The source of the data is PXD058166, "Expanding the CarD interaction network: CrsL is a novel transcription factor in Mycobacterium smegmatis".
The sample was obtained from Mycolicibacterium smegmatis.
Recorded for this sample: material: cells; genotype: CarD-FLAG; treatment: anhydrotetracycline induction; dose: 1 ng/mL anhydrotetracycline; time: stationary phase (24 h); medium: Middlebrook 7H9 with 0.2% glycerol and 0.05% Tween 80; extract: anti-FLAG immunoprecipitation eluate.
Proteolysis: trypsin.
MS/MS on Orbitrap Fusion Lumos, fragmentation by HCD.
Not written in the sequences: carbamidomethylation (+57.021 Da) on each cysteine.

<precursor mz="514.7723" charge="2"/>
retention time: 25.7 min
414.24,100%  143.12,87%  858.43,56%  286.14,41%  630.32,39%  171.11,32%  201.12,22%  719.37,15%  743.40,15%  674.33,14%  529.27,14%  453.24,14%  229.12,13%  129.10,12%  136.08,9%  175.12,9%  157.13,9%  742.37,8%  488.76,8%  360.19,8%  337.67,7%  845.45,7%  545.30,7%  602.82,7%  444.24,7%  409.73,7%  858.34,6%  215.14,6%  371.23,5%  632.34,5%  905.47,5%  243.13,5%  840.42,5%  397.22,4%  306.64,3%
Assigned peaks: {"143.12": "a2", "171.11": "b2", "175.12": "y1", "201.12": "internal DL-CO", "215.14": "internal LT", "229.12": "internal DL", "286.14": "b3", "397.22": "y4-NH3", "414.24": "y4", "529.27": "y5", "630.32": "y6", "743.40": "y7", "840.42": "y8-H2O", "858.43": "y8"}
Proposed sequence: AVDLTDPAAR
Confidence: 99%
Other contenders: none found
Formula: C43H73N13O16
Matched intensity: 72%
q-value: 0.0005
Protein match: NADP-dependent 3-hydroxy acid dehydrogenase YdfG (MSMEI_4605, I7GCS8)
Species: Mycolicibacterium smegmatis